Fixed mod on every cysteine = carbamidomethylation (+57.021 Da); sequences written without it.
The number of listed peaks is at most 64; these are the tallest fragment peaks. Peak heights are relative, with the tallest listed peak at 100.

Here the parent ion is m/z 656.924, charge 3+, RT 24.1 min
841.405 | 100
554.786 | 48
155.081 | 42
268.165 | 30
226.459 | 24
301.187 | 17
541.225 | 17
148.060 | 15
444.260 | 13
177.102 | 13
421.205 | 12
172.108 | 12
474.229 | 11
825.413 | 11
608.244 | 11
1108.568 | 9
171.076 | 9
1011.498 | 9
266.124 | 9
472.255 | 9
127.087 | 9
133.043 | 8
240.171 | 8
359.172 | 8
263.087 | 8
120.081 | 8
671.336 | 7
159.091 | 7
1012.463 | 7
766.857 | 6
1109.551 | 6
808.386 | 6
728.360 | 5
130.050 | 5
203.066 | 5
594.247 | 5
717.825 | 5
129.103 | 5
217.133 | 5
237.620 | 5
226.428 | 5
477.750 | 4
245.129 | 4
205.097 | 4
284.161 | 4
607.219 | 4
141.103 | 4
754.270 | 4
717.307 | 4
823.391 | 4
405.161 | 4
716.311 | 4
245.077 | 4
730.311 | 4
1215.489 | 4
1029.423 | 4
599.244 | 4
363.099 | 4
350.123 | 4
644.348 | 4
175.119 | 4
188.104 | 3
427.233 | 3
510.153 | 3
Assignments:
mz,ion
120.081,imm(F)
130.050,y1-H2O
133.043,imm(C(cam))
148.060,y1
159.091,imm(W)
245.077,y2-H2O
263.087,y2
266.124,b2
350.123,y3
510.153,y4
599.244,b10-H2O²⁺
608.244,b10²⁺
730.311,b12²⁺
754.270,y6
1029.423,b9
1215.489,b10
Matches:
1. HQSACKDSDWPFCSDE 0.80
Precursor neutral mass: 1967.750 Da

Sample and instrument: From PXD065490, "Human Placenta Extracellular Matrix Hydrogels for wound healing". Sample from Homo sapiens. Recorded for this sample: material: decellularized placental extracellular matrix. The protease used was trypsin. The instrument was Orbitrap Exploris 480.